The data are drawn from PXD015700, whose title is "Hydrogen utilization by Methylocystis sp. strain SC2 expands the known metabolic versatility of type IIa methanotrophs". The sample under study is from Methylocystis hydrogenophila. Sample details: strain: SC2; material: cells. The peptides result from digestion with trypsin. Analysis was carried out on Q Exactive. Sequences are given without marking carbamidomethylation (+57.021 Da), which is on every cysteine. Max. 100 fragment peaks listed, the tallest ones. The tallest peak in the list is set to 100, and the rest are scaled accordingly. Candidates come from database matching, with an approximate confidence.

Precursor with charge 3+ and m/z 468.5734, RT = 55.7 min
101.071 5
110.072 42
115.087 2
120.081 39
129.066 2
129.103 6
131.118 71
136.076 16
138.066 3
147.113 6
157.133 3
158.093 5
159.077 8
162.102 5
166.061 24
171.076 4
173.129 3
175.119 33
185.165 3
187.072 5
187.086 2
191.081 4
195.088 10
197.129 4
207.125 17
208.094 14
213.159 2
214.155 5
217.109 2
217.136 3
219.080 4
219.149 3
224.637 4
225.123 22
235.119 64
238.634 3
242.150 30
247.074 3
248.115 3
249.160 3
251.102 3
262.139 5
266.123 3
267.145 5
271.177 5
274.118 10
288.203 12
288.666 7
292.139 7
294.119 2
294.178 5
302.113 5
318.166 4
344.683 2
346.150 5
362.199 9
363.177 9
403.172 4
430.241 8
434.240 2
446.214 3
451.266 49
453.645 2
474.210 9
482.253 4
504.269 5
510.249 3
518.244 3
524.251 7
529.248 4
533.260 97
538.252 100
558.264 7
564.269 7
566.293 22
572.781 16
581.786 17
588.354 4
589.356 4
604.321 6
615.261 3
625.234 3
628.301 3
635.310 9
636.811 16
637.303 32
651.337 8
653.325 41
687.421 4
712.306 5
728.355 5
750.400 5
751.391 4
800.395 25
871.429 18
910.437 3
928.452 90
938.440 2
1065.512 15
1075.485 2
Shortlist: {"LQPHGAFSDYLR": "99%"}
Molecular formula: C64H94N18O18; Precursor mass error: -0.7 ppm; Intensity explained: 64%; Stretches of unproven order: L1-Q2
Identified fragments:
imm Q 101.071
imm H 110.072
imm F 120.081
int(GA) 129.066
imm Y 136.076
y1-NH3 158.093
y1 175.119
int(HG) 195.088
int(PH-CO) 207.125
a2 214.155
b2-NH3 225.123
int(PH) 235.119
b4(2+) 238.634
b2 242.150
int(HGA) 266.123
b5(2+) 267.145
y2-NH3 271.177
y2 288.203
int(PHG) 292.139
int(QPH) 363.177
y3-NH3 434.240
y3 451.266
int(PHGAF) 510.249
y9-H2O(2+) 524.251
y9(2+) 533.260
y4 566.293
y10-H2O(2+) 572.781
y10(2+) 581.786
b6 604.321
y5-H2O 635.310
y11-H2O(2+) 636.811
y11-NH3(2+) 637.303
y5 653.325
b7 751.391
y6 800.395
y7 871.429
y8-H2O 910.437
y8 928.452
y9 1065.512